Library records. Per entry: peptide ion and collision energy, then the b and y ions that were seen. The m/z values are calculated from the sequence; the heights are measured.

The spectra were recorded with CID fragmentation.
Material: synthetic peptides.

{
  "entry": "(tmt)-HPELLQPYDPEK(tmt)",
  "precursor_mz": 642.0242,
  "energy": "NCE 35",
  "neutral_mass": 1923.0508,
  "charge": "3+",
  "MZ": [297.166, 301.689, 353.708, 359.203, 367.229, 376.276, 410.250, 440.734, 474.279, 489.261, 505.318, 522.806, 553.290, 593.324, 602.371, 604.337, 609.832, 661.851, 666.374, 706.409, 710.377, 717.398, 774.898, 779.422, 819.493, 880.461, 947.551, 977.514, 1105.573, 1207.667, 1322.694],
  "int": [60, 170, 260, 40, 80, 350, 260, 10, 529, 829, 70, 100, 120, 80, 999, 260, 20, 999, 20, 100, 30, 280, 50, 30, 230, 60, 749, 549, 10, 10, 40],
  "annotation": ["b3++", "y3++", "b4++", "y4++", "b1", "y1", "b5++", "y5++", "b6++", "y6++", "y2", "b7++", "y7++", "b3", "y3", "b8++", "y8++", "b9++", "y9++", "b4", "b10++", "y4", "b11++", "y11++", "b5", "y5", "b6", "y6", "y7", "b8", "b9"]
}

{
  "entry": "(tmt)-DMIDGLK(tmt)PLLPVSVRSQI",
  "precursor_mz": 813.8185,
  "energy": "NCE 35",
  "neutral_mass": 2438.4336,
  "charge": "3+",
  "MZ": [345.197, 476.238, 589.322, 602.362, 616.360, 664.886, 689.394, 704.349, 721.428, 761.370, 777.970, 783.501, 788.462, 840.043, 868.553, 874.454, 876.031, 885.515, 919.547, 926.067, 969.081, 982.609, 998.599, 1048.129, 1111.683, 1208.736, 1231.712],
  "int": [60, 50, 40, 130, 559, 40, 50, 599, 280, 60, 519, 140, 30, 20, 999, 60, 70, 420, 20, 70, 10, 50, 70, 70, 20, 380, 20],
  "annotation": ["b1", "b2", "b3", "y5", "b7++", "b8++", "y6", "b4", "b9++", "b5", "b10++", "y12++", "y7", "y13++", "y14++", "b6", "b12++", "y8", "b13++", "y15++", "b14++", "y16++", "y9", "y17++", "y10", "y11", "b7"]
}

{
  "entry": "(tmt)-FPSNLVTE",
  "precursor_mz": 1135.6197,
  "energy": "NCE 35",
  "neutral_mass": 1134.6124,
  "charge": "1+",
  "MZ": [377.239, 474.291, 561.323, 675.366, 759.388, 788.450, 887.519, 988.567],
  "int": [140, 10, 40, 280, 250, 689, 999, 450],
  "annotation": ["b1", "b2", "b3", "b4", "y7", "b5", "b6", "b7"]
}

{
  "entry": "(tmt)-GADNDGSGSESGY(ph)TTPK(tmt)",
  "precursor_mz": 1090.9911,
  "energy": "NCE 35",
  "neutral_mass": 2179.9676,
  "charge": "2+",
  "MZ": [358.229, 376.276, 473.328, 574.376, 587.299, 675.424, 702.326, 759.347, 846.379, 903.401, 918.453, 975.475, 990.433, 1062.507, 1119.475, 1191.550, 1206.507, 1263.529, 1278.582, 1335.603, 1422.635, 1479.657, 1506.558, 1594.683, 1607.606, 1708.726, 1805.706, 1823.753],
  "int": [30, 80, 999, 110, 60, 90, 999, 50, 70, 80, 40, 120, 90, 160, 190, 30, 80, 30, 40, 60, 30, 609, 40, 30, 30, 260, 20, 20],
  "annotation": ["b2", "y1", "y2", "y3", "b4", "y4", "b5", "b6", "b7", "b8", "y5", "y6", "b9", "y7", "b10", "y8", "b11", "b12", "y9", "y10", "y11", "y12", "b13", "y13", "b14", "y14", "b16", "y15"]
}

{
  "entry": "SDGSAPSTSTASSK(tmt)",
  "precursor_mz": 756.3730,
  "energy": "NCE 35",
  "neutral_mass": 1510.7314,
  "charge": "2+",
  "MZ": [260.088, 347.120, 376.276, 418.157, 455.756, 463.308, 515.210, 547.798, 550.340, 583.317, 602.242, 621.377, 626.833, 655.344, 703.289, 712.857, 722.425, 790.321, 809.457, 891.369, 910.504, 962.406, 997.536, 1049.438, 1094.589, 1136.470, 1165.626],
  "int": [20, 10, 80, 130, 10, 120, 10, 999, 300, 230, 30, 200, 40, 80, 50, 80, 180, 30, 230, 10, 90, 90, 80, 40, 959, 40, 30],
  "annotation": ["b3", "b4", "y1", "b5", "y7++", "y2", "b6", "y9++", "y3", "y10++", "b7", "y4", "y11++", "y12++", "b8", "y13++", "y5", "b9", "y6", "b10", "y7", "b11", "y8", "b12", "y9", "b13", "y10"]
}

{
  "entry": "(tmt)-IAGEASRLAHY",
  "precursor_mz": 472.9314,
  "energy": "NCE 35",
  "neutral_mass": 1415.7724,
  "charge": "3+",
  "MZ": [182.081, 319.140, 343.254, 390.177, 409.219, 414.291, 457.766, 503.261, 514.309, 549.827, 600.355, 618.357, 671.393, 746.394, 1098.647],
  "int": [60, 60, 10, 10, 80, 30, 70, 10, 80, 999, 100, 799, 10, 10, 10],
  "annotation": ["y1", "y2", "b1", "y3", "y7++", "b2", "b7++", "y4", "b8++", "b9++", "b4", "b10++", "b5", "y6", "b9"]
}

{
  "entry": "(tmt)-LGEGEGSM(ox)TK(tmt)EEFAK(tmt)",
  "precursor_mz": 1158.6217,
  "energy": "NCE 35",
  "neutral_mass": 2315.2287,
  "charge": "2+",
  "MZ": [376.276, 400.276, 447.313, 529.318, 594.381, 655.890, 715.382, 723.424, 772.404, 797.413, 801.434, 852.466, 859.436, 861.935, 865.955, 935.469, 958.987, 970.987, 987.498, 1006.471, 1107.519, 1209.724, 1310.772, 1457.807, 1464.777, 1544.839, 1593.819, 1601.861, 1722.862, 1787.925, 1869.930, 1940.968, 1973.989],
  "int": [380, 50, 370, 999, 270, 70, 779, 839, 210, 30, 180, 330, 310, 390, 200, 390, 110, 320, 470, 300, 190, 330, 240, 40, 90, 150, 529, 719, 529, 380, 280, 350, 120],
  "annotation": ["y1", "b2", "y2", "b3", "y3", "y7++", "b5", "y4", "b6", "b11++", "y10++", "y5", "b7", "b12++", "y11++", "b13++", "y13++", "b14++", "y14++", "b8", "b9", "y6", "y7", "y8", "b10", "y9", "b11", "y10", "b12", "y12", "b13", "b14", "y14"]
}

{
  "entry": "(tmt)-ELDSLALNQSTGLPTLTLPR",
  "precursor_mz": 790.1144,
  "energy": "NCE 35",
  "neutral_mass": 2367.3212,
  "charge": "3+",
  "MZ": [272.172, 385.256, 399.248, 486.303, 587.324, 599.388, 642.370, 674.356, 699.391, 700.435, 755.933, 797.488, 858.477, 910.572, 967.594, 971.561, 1068.641, 1085.604, 1155.673, 1213.663, 1571.848],
  "int": [210, 210, 53, 210, 53, 53, 158, 105, 105, 105, 53, 999, 210, 105, 263, 263, 105, 105, 53, 53, 105],
  "annotation": ["y2", "y3", "y7++", "y4", "b3", "y5", "y12++", "b4", "y13++", "y6", "y14++", "y7", "b6", "y8", "y9", "b7", "y10", "b8", "y11", "b9", "b13"]
}

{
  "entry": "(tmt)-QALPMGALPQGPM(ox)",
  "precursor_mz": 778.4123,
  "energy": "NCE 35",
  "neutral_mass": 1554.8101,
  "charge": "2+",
  "MZ": [263.106, 320.127, 358.229, 429.266, 448.186, 542.350, 545.239, 639.403, 658.323, 729.360, 786.381, 827.465, 898.502, 1011.586, 1014.475, 1127.559, 1236.697, 1293.719, 1390.771],
  "int": [40, 61, 20, 30, 10, 161, 797, 30, 161, 61, 10, 10, 141, 999, 182, 10, 71, 61, 20],
  "annotation": ["y2", "y3", "b1", "b2", "y4", "b3", "y5", "b4", "y6", "y7", "y8", "b6", "b7", "b8", "y10", "y11", "b10", "b11", "b12"]
}